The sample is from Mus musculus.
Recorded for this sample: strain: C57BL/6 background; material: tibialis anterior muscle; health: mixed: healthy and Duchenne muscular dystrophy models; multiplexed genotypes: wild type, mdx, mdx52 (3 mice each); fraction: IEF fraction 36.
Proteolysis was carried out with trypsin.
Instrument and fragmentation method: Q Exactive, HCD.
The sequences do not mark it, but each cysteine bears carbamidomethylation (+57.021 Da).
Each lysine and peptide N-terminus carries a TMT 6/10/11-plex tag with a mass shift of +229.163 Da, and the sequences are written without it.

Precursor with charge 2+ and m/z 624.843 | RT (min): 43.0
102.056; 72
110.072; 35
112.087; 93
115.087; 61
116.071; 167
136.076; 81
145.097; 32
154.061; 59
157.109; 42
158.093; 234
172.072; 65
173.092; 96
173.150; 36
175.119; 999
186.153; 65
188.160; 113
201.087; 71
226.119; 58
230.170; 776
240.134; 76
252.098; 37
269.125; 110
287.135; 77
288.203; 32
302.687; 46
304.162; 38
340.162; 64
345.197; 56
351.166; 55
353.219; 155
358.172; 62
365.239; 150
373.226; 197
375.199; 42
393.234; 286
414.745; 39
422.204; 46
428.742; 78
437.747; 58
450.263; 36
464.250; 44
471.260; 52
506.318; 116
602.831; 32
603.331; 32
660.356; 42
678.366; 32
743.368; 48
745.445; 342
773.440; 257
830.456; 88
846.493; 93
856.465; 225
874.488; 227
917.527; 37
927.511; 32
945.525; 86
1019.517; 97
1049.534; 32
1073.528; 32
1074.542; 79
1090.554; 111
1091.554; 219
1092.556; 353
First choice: YLD[Dehydrated]GLTAER
Posterior probability: 0.90
Modified residues: dehydration on D3; Formula: C53[13C]4H90N13[15N]O17; Matched intensity: 56%; Bonds covered: 8 of 8; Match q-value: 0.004; Source protein: Keratin, type II cytoskeletal 2 epidermal (KRT2, P35908); Position in protein: 239-247; Precursor neutral mass: 1247.671 Da; Order not shown by the fragments: none
Explained peaks: 175.119 = y1 +R; 304.162 = y2 +E; 375.199 = y3 +A; 743.368 = y7; 393.234 = b1 +Y; 506.318 = b2 +L; 603.331 = b3 +D[Dehydrated]; 660.356 = b4 +G; 773.440 = b5 +L; 874.488 = b6 +T; 945.525 = b7 +A; 157.109 = y1-18; 158.093 = y1-17; 287.135 = y2-17; 358.172 = y3-17; 927.511 = b7-18; 365.239 = a1; 745.445 = a5; 846.493 = a6; 917.527 = a7; 102.056 = immonium E; 112.087 = immonium R-17; 136.076 = immonium Y; 230.170 = intact tag